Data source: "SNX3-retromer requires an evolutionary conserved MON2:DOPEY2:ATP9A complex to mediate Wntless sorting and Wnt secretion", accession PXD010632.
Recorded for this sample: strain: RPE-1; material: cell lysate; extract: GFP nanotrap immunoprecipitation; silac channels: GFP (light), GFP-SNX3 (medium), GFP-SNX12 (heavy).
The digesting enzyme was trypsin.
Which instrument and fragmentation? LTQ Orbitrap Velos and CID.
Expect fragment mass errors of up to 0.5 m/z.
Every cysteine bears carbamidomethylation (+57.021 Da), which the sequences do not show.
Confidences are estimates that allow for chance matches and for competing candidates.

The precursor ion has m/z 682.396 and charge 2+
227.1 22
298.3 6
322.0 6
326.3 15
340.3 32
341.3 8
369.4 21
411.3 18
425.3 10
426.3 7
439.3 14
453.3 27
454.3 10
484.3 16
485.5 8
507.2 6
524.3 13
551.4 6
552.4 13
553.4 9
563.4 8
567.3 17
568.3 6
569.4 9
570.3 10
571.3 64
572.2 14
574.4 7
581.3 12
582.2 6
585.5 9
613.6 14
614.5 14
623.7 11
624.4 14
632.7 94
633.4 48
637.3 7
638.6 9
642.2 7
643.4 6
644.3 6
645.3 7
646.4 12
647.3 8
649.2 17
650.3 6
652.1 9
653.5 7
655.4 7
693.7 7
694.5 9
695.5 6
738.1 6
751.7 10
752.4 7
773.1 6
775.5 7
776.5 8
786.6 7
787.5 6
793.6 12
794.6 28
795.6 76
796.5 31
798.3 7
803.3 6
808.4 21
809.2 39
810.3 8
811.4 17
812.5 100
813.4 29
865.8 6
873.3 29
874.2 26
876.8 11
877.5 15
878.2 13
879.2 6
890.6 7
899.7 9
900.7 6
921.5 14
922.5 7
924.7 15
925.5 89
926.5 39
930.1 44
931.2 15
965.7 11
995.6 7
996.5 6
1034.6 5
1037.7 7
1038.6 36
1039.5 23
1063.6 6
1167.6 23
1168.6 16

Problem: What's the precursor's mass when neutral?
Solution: Applying (m/z − 1.00728) × 2 yields 1362.777 Da.

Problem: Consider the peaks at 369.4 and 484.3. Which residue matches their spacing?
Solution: Between the peaks lies a gap of 114.9, matching aspartate (D), for which the residue mass is 115.0.

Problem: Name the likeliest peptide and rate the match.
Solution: VPEILQLSDALR(+10) - firm, 99%

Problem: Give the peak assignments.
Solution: 326.3 b3 | 369.4 y3 | 411.3 a4 | 439.3 b4 | 484.3 y4 | 524.3 a5 | 552.4 b5 | 571.3 y5 | 572.2 y5 iso1 | 632.7 y11(2+) | 775.5 b7-H2O | 776.5 b7-NH3 | 793.6 b7 | 812.5 y7 | 813.4 y7 iso1 | 925.5 y8 | 926.5 y8 iso1 | 995.6 b9 | 1038.6 y9 | 1039.5 y9 iso1 | 1167.6 y10 | 1168.6 y10 iso1

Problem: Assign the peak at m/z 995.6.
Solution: For m/z 995.6, the assignment is b9: the first 9 residues (VPEILQLSD), charge 1+.

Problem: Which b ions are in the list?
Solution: b3, b4, b5, b7 and b9.